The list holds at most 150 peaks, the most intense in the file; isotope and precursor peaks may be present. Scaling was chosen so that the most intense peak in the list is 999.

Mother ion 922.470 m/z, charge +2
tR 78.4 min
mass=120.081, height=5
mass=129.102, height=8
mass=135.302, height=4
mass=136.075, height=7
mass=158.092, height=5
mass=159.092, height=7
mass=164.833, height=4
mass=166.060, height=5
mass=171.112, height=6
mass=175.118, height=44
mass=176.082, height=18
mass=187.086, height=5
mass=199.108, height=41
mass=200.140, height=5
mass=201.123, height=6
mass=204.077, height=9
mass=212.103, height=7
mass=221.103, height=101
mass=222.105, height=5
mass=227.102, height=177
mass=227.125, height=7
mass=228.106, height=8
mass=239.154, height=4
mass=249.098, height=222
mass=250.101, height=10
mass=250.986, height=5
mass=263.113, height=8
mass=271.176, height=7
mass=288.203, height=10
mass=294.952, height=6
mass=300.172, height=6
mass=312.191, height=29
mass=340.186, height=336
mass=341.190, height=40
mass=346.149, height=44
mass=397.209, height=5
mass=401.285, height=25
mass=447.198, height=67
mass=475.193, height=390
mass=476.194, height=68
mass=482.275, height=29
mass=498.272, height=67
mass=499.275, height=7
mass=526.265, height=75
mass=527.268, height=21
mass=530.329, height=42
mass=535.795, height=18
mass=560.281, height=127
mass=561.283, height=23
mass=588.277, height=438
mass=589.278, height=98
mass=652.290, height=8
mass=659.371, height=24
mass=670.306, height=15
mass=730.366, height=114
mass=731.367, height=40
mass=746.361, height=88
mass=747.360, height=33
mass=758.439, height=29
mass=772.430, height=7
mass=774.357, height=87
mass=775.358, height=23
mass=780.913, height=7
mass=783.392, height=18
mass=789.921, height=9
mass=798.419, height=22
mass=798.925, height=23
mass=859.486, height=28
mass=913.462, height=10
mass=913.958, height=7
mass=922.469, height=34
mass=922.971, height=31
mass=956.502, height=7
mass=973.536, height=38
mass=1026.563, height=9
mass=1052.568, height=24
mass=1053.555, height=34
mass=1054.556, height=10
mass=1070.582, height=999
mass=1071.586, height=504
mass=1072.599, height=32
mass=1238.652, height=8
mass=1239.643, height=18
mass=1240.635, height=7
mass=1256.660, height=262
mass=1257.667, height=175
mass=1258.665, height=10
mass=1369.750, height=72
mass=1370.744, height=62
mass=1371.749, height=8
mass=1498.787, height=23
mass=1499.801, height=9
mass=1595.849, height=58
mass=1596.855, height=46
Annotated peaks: y1 (175.118); y2 (288.203); y3 (401.285); y4 (530.329); y5 (659.371); y6 (758.439); y7 (859.486); y8 (973.536); y9 (1070.582); y9 2+ (535.795); y10 (1256.660); y11 (1369.750); y12 (1498.787); y13 (1595.849); y13 2+ (798.419); b2 (249.098); b3 (346.149); b4 (475.193); b5 (588.277); b6 (774.357); y1-NH3 (158.092); y2-NH3 (271.176); y8-NH3 (956.502); y9-H2O (1052.568); y9-NH3 (1053.555); y10-H2O (1238.652); y10-NH3 (1239.643); a2 (221.103); a4 (447.198); a5 (560.281); a6 (746.361); parent-H2O 2+ (913.462); parent 2+ (922.469); int(PE-CO) (199.108); int(TV) (201.123); int(PN) (212.103); int(PE) (227.102); int(LW) (300.172); int(PEL) (340.186); int(PELW) (526.265); int(PNTVEE) (670.306); imm W (159.092); a2 isotope (222.105); int(PE) isotope (228.106); b2 isotope (250.101); int(PEL) isotope (341.190); b4 isotope (476.194); int(PELW) isotope (527.268); a5 isotope (561.283); b5 isotope (589.278); a6 isotope (747.360); b6 isotope (775.358); y13 2+ isotope (798.925); parent-H2O 2+ isotope (913.958); parent 2+ isotope (922.971); y9-NH3 isotope (1054.556); y9 isotope (1071.586); y9 2nd isotope (1072.599); y10-NH3 isotope (1240.635); y10 isotope (1257.667); y10 2nd isotope (1258.665); y11 isotope (1370.744); y11 2nd isotope (1371.749); y12 isotope (1499.801); y13 isotope (1596.855)
Interpretation: [-17.0265]-QHPELWPNTVEEILR - 0.99
Intensity explained: 92%
Backbone bonds with an ion: 13 of 14
Protein's organism: Mycobacterium tuberculosis
Observed mass: 1842.925 Da
Stretches of unproven order: Q1-H2

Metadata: Sample from Mycobacterium tuberculosis TBR27. Membrane domains of Mycobacterium tuberculosis were separated by sucrose density gradient into the inner membrane domain (IMD) and the conventional plasma membrane-cell wall fraction (PM-CW). Proteomes were compared in biological triplicates. A separate IP experiment used PyrD-HA to purify IMD vesicles, with wild-type as negative control. Conditions of this sample: material: inner membrane domain fraction; medium: Middlebrook 7H9 with OADC. Proteins were cut into peptides with trypsin. Mass spectrometer: Q Exactive.